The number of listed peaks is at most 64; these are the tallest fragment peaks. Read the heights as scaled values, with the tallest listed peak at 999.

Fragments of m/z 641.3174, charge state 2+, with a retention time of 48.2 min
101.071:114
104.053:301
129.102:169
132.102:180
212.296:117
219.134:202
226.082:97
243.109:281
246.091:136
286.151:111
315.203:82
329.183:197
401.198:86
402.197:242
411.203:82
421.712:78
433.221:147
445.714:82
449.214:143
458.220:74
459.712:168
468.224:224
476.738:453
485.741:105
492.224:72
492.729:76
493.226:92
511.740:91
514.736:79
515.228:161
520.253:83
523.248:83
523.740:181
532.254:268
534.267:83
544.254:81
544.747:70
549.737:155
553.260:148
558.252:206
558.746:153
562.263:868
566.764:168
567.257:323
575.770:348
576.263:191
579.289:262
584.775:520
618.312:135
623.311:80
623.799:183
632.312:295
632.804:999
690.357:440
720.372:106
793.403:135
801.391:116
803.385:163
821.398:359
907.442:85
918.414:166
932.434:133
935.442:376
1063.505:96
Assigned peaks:
132.10 y1 +L
219.13 y2 +S
720.37 y6
286.15 b2 +RE
433.22 b3 +F
562.26 b4 +E
690.36 b5 +K
821.40 b6 +M
411.20 b6++
935.44 b7 +N
468.22 b7++
1063.51 b8 +Q
532.25 b8++
575.77 b9++ +S
329.18 y3-H2O
544.25 b4-H2O
803.39 b6-H2O
402.20 b6-H2O++
918.41 b7-NH3
459.71 b7-NH3++
523.25 b8-H2O++
523.74 b8-NH3++
566.76 b9-H2O++
567.26 b9-NH3++
534.27 a4
793.40 a6
907.44 a7
632.31 p-H2O++
632.80 p-NH3++
243.11 int. NQ
246.09 int. MN
101.07 immonium Q
104.05 immonium M
Candidates, best first:
- REFEKMNQSL (0.99)
Molecular formula: C54H88N16O18S
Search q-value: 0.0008
Residues whose order the peaks leave open: R1-E2

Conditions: Material from Homo sapiens was analysed. Recorded for this sample: strain: HAP1; material: cultured cells; extract: HLA class I immunopeptides (W6/32 immunoprecipitation). Keep in mind that nobody digested this sample with a protease before measuring it. Run on Q Exactive HF, fragmented with HCD.